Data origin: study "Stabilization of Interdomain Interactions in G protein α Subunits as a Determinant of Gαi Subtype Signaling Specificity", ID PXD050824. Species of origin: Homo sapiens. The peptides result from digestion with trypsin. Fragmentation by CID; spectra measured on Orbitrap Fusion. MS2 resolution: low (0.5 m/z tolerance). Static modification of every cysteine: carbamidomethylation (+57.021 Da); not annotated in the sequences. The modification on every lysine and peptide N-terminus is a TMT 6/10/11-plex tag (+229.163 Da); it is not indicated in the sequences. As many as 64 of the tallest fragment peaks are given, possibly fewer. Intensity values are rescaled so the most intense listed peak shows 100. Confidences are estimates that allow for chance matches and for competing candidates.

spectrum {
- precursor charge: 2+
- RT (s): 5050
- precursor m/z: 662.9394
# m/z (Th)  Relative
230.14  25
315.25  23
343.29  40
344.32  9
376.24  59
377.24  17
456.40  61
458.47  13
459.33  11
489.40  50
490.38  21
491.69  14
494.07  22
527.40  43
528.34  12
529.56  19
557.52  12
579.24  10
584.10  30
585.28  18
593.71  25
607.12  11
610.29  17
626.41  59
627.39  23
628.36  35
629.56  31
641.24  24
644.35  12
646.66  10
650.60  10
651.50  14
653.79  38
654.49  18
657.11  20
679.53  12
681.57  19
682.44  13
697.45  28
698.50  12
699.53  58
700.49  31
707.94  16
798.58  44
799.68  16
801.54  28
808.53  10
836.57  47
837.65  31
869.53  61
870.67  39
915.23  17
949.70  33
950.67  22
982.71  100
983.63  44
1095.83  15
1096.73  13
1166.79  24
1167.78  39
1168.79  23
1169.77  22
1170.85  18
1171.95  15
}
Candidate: IIATAHIK 0.99
Precursor error: -0.1 ppm
Share of listed intensity explained: 63%
Taxon: Homo sapiens
Annotation: {"376.24": "y1 +K", "489.40": "y2 +I", "626.41": "y3 +H", "697.45": "y4 +A", "798.58": "y5 +T", "869.53": "y6 +A", "982.71": "y7 +I", "343.29": "b1 +I", "456.40": "b2 +I", "527.40": "b3 +A", "628.36": "b4 +T", "699.53": "b5 +A", "836.57": "b6 +H", "949.70": "b7 +I", "681.57": "b5-H2O", "315.25": "a1", "808.53": "a6", "653.79": "precursor-H2O++", "377.24": "y1 isotope", "490.38": "y2 isotope", "528.34": "b3 isotope", "627.39": "y3 isotope", "698.50": "y4 isotope", "700.49": "b5 isotope", "799.68": "y5 isotope", "837.65": "b6 isotope", "870.67": "y6 isotope", "950.67": "b7 isotope", "983.63": "y7 isotope"}